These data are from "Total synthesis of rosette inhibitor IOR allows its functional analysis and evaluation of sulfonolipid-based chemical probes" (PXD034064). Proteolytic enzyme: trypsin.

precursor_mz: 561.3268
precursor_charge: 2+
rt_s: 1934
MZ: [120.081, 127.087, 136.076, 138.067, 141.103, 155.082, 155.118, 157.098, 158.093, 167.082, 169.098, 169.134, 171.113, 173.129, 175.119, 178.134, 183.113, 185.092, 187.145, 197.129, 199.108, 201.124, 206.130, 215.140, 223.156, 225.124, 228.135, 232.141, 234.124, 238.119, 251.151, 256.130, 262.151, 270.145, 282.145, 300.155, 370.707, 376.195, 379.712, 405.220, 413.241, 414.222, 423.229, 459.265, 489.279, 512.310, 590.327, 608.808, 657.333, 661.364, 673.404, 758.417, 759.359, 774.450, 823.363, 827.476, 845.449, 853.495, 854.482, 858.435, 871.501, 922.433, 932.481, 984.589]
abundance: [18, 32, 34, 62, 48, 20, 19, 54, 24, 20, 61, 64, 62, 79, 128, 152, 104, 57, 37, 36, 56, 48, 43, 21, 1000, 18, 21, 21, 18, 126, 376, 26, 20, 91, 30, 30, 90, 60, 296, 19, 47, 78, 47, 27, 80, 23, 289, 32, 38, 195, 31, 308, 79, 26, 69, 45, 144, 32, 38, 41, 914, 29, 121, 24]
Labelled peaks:
y1-NH3 158.093
internal PT-CO 171.113
y1 175.119
internal TI-CO 187.145
internal TI-H2O 197.129
internal PT 199.108
internal TI 215.140
a2 223.156
internal VQ 228.135
y2 232.141
b2 251.151
internal PTT-H2O 282.145
internal PTT 300.155
internal IPTT 413.241
y4 459.265
internal PTTIV 512.310
y6 673.404
y7 774.450
y8-H2O 853.495
y8-NH3 854.482
y8 871.501
y9 984.589
Putative peptide: HIPTTIVQGR
Confidence in the match: 0.99
Next best: none close
PTMs: none; Calculated mass: 1120.6353 Da; Precursor error: +3.3 ppm; Share of listed intensity explained: 48%; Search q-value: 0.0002; Protein: Proline iminopeptidase (PTSG_12122, F2U7N2); Protein positions: 254-263; Neutral mass: 1120.639 Da; Order taken from the database: T5-I6, V7-Q8